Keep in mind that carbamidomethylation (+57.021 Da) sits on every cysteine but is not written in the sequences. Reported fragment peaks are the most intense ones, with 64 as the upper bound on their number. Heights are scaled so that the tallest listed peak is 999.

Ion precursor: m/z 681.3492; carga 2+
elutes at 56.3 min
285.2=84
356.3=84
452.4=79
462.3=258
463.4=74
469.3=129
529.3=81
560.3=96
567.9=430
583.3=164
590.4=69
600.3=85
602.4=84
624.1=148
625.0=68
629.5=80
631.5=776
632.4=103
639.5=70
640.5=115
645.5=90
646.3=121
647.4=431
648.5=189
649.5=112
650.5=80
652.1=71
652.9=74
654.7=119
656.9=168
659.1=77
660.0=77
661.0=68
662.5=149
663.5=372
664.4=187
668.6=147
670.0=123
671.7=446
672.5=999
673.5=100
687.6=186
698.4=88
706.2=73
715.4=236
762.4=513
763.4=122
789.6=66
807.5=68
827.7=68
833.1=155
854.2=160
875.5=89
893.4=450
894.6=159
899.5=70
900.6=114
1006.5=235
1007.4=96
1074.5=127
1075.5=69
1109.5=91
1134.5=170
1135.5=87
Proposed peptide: NLGALMN(+0.98)GKPMSK [high]
Chemical formula: C57H100N16O18S2
Monoisotopic mass: 1360.6843 Da
Error: -0.3 ppm
Matched intensity: 50%
Cleavages seen: 8 of 12
Protein: Sulfide:quinone oxidoreductase, mitochondrial (CGI_10002617, K1QTY5)
Order not fixed by the main ion series: N1-L2, P10-K13
Assigned peaks: 672.5 -> precursor-H2O^2+; 762.4 -> y7; 893.4 -> y8; 647.4 -> y6; 567.9 -> y11^2+; 462.3 -> y4; 715.4 -> b7; 1006.5 -> y9; 648.5 -> y6 M+1; 1134.5 -> y11; 583.3 -> b6-NH3; 894.6 -> y8 M+1; 469.3 -> b5; 763.4 -> y7 M+1; 900.6 -> b9; 1007.4 -> y9 M+1; 698.4 -> b7-NH3; 1135.5 -> y11 M+1; 600.3 -> b6; 356.3 -> b4; 285.2 -> b3; 629.5 -> y6-H2O; 452.4 -> b5-NH3; 463.4 -> y4 M+1; 590.4 -> y5

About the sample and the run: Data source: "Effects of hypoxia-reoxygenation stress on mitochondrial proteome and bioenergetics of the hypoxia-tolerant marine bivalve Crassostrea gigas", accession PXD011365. The material is from Magallana gigas. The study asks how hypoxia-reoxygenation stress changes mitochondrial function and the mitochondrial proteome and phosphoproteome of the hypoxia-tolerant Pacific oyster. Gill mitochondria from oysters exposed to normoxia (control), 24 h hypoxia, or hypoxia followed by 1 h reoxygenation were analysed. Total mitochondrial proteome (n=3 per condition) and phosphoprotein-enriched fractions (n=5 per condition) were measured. Sample conditions: material: gill mitochondria; extract: phosphoprotein-enriched mitochondrial proteins. Digested with trypsin. Fragmentation | CID. Low-resolution MS/MS; allow 0.5 m/z on fragment masses.